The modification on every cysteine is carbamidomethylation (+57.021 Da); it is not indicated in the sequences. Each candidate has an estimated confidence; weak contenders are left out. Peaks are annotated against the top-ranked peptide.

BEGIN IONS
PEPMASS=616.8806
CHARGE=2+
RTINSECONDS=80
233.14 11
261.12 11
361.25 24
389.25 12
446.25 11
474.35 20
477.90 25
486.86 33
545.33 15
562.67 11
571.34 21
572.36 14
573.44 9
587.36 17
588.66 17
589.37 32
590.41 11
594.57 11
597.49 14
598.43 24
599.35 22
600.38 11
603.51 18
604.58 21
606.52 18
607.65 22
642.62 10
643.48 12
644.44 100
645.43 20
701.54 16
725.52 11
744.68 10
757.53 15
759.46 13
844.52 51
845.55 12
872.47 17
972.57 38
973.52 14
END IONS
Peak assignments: y4 at 474.35; y5 +L at 587.36; y6 +G at 644.44; y7 +I at 757.53; y8 +S at 844.52; y9 +Q at 972.57; y9^2+ at 486.86; b2 +FL at 261.12; b3 +Q at 389.25; b5 +SI at 589.37; b7 +GL at 759.46; b8 +I at 872.47; b5-H2O at 571.34; a2 at 233.14; y3 or a3 at 361.25; b5 iso1 at 590.41; y6 iso1 at 645.43; y8 iso1 at 845.55
Candidate: FLQSIGLITIK
Confidence: 0.50
Alternatives: FLQSLGLITIK (0.50)

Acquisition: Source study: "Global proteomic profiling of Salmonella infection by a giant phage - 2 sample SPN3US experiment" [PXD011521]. The digestion used trypsin. MS used: LTQ Orbitrap Velos. Fragments were measured at unit resolution, so match them within 0.5 m/z.